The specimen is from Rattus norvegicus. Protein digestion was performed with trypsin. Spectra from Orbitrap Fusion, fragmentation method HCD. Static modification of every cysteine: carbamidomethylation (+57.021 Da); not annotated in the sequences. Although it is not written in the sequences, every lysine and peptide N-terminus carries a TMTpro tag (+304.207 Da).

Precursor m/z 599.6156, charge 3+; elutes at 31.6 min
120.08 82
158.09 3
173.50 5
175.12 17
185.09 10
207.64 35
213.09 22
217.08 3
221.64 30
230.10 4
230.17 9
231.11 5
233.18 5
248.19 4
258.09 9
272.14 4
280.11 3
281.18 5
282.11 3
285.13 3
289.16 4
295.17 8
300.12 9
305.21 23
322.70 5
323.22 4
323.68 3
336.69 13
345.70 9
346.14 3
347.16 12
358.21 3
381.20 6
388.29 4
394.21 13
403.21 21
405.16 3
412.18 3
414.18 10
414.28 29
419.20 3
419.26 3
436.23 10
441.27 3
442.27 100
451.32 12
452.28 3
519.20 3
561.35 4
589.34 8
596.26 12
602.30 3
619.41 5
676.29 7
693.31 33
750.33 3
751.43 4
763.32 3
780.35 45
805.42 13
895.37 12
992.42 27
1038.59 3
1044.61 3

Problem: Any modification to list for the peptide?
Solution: Negative.

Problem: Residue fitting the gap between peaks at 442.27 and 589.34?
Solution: Peak-to-peak difference 147.07; matches phenylalanine (F), residue mass 147.07.

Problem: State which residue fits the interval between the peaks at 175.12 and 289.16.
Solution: The distance between the peaks is 114.04, which fits the residue mass of asparagine (N), 114.04.

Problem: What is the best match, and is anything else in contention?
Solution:
#1 HFTDPDSPCFNR [confident, 99%]

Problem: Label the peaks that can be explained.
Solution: b1 442.27 | F immonium 120.08 | y6 780.35 | y5 693.31 | b1++ 221.64 | a1 414.28 | y8 992.42 | cleaved tag 305.21 | int DP 213.09 | b4++ 403.21 | y1 175.12 | b4 805.42 | b3-H2O++ 336.69 | b4-H2O++ 394.21 | y5++ 347.16 | y4 596.26 | y7 895.37 | int SP 185.09 | y3 436.23 | b3++ 345.70 | int PC 258.09 | int PDS 300.12 | b2++ 295.17 | b2 589.34 | y5-NH3 676.29 | y2-NH3 272.14 | a2 561.35 | y2 289.16 | int PC-CO 230.10 | int PCFN 519.20 | int PCF 405.16 | y1-NH3 158.09 | int PDS-H2O 282.11 | y6-NH3 763.32 | int TD 217.08 | y3-NH3 419.20

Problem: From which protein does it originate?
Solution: E3 ubiquitin-protein ligase RNF14 (Rnf14, A6J3G1), residues 450 to 461 (not unique: other genes encoding it, 1).

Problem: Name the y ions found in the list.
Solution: y1, y2, y3, y4, y5, y6, y7 and y8.